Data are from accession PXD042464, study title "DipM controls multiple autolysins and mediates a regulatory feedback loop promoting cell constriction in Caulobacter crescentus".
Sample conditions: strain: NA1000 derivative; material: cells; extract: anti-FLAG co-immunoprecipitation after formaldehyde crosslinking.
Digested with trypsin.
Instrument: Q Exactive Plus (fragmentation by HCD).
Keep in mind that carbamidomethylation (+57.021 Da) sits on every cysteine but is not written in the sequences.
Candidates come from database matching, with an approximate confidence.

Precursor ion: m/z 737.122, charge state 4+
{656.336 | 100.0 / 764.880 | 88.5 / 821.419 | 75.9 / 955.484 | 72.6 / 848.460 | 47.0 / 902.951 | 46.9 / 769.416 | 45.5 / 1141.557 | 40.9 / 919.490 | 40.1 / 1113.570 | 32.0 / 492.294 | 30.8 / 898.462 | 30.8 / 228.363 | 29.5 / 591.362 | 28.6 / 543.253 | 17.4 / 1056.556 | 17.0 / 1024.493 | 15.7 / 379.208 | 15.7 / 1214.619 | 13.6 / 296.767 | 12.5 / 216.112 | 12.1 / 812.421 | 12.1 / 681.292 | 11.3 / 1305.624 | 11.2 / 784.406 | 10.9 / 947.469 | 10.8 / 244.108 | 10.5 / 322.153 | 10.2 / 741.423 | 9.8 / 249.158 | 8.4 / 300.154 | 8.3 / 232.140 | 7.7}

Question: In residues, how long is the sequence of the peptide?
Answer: 27 residues.

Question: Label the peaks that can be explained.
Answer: 232.14 -> y2, 379.21 -> y3, 492.29 -> y4, 591.36 -> y5, 848.46 -> y8, 919.49 -> y9, 1056.56 -> y10, 1113.57 -> y11, 1214.62 -> y12, 764.88 -> y15 2+, 821.42 -> y16 2+, 902.95 -> y17 2+, 1024.49 -> y19 2+, 543.25 -> b5, 656.34 -> b6, 769.42 -> b7, 898.46 -> b8, 955.48 -> b9, 1141.56 -> b10, 812.42 -> y16-H2O 2+, 741.42 -> a7, 216.11 -> int GW-CO, 244.11 -> int GW, 300.15 -> int DAI

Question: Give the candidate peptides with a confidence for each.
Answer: ERADAIIEGWYLGQETGHAAADVLFGR, very high

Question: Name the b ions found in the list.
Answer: b5, b6, b7, b8, b9 and b10.